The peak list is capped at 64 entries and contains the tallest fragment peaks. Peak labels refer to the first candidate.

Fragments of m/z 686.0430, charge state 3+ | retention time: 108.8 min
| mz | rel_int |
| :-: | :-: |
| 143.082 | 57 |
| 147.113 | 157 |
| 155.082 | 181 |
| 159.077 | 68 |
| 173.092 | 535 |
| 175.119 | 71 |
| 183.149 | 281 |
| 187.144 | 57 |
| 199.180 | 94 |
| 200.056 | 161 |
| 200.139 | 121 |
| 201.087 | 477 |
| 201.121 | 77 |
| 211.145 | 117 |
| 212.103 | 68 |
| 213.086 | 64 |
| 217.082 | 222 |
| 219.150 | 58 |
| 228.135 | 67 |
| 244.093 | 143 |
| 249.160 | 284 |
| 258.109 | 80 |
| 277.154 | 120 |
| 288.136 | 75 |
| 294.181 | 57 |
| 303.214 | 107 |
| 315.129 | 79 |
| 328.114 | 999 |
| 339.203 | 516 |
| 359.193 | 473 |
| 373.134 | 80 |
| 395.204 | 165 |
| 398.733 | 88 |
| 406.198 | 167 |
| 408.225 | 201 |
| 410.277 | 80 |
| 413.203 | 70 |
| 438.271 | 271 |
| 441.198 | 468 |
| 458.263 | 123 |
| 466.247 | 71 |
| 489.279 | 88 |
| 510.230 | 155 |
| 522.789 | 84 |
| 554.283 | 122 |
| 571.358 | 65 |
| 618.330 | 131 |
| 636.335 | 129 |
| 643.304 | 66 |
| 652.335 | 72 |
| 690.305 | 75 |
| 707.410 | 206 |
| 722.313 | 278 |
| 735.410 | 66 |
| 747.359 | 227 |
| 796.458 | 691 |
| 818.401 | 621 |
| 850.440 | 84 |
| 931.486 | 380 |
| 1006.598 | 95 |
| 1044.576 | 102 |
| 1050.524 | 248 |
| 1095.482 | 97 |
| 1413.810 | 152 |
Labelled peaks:
ion	m/z
y(7)	796.458
a(2)	173.092
PLQ internal	339.203
b(2)	201.087
y(3)	359.193
PLQV internal	438.271
b(11)	1050.524
y(13)++	707.410
PPVN internal	408.225
y(1)	147.113
y(13)	1413.810
GDA internal	244.093
y(4)	458.263
y(9)	1006.598
y(7)++	398.733
b(4)	373.134
b(3)	258.109
GDAA internal	315.129
b(7)	643.304
PPV internal	294.181
Rank 1: AEGDAAKPPVNPIPLQVPDK, high, 90%
Mods: none | Calculated mass: 2055.1001 Da | Intensity explained: 40% | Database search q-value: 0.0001 | Protein match: Troponin T (tnt-2, Q7Z072) | Position in protein: 377-396 | Residues the ladder does not order: A1-E2, A5-K7, P8-N11, P12-I13, P14-Q16, P18-D19

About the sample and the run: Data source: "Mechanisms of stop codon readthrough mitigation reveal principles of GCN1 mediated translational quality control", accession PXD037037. Organisms in this study: Caenorhabditis elegans and Homo sapiens. The proteins underwent trypsin digestion. Acquired on Q Exactive HF with HCD.